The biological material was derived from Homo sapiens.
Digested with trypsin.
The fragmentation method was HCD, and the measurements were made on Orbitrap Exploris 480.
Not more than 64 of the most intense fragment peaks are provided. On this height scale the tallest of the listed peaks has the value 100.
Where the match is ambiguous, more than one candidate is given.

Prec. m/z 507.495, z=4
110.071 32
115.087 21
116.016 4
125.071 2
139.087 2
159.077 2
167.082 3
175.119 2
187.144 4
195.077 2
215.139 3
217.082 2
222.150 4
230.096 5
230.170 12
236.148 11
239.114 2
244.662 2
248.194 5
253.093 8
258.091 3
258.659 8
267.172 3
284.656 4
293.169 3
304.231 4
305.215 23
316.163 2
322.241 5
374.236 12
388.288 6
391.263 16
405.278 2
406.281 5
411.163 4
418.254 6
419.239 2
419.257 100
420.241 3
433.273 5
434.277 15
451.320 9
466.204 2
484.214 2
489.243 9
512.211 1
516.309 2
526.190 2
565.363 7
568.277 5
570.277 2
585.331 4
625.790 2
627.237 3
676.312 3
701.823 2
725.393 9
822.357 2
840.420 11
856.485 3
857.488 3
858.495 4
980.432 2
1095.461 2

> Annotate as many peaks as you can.
451.32 y1+
565.36 y2+
725.39 y3+
840.42 y4+
489.24 y5++
568.28 y7++
625.79 y8++
676.31 y9++
419.26 b1+
516.31 b2+
391.26 a1+
159.08 internal GT
217.08 internal TD
230.10 internal PC(cam)-CO
239.11 internal TH
253.09 internal HD
258.09 internal PC(cam)
411.16 internal DGTH
110.07 H immonium
305.22 intact tag

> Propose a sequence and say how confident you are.
* (tmtpro)-NPC(cam)TDGTHDC(cam)NK(tmtpro) (99%)